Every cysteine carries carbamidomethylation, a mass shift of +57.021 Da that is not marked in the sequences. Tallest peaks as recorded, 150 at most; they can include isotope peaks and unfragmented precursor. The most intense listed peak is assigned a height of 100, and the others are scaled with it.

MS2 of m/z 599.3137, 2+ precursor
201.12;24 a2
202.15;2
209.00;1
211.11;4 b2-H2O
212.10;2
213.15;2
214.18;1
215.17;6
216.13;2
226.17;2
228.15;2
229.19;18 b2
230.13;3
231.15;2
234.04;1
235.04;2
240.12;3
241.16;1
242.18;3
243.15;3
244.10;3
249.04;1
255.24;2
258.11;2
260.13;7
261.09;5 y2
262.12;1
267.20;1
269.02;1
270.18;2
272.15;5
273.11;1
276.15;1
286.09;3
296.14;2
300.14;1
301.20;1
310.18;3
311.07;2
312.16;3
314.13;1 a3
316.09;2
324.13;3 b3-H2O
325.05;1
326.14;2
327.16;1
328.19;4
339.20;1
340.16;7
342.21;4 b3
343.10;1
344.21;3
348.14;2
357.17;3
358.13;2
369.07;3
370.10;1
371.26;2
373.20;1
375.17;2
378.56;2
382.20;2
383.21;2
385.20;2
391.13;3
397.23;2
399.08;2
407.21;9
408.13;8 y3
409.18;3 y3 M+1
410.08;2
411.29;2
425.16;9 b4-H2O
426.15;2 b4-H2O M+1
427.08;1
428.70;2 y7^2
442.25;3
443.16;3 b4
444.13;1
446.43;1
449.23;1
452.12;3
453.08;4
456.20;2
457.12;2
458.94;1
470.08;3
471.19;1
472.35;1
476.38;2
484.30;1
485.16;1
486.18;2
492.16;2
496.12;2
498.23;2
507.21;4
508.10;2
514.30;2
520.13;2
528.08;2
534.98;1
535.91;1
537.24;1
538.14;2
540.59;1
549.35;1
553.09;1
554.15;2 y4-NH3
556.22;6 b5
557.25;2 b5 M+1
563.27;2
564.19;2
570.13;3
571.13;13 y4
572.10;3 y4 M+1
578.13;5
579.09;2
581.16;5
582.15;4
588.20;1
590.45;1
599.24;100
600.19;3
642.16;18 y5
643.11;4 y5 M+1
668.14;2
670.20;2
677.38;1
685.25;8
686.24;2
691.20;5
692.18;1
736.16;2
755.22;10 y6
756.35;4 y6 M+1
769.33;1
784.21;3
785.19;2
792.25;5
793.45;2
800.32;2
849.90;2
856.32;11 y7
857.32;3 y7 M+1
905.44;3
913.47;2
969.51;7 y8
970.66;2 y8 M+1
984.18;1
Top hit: EVLTLAYM[Oxidation]NK
P(correct): 0.99
Modifications: oxidation on M8 | Intensity explained: 31% | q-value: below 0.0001 | Order not shown by the fragments: E1-V2, N9-K10

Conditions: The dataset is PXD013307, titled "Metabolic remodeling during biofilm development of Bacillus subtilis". The sample material stems from Bacillus subtilis subsp. subtilis NCIB 3610 = ATCC 6051 = DSM 10. Experimental condition: strain: NCIB 3610; material: pellicle biofilm cells; time: 28 h. Proteolysis was carried out with trypsin. Frag. method: HCD. Expect fragment mass errors of up to 0.5 m/z.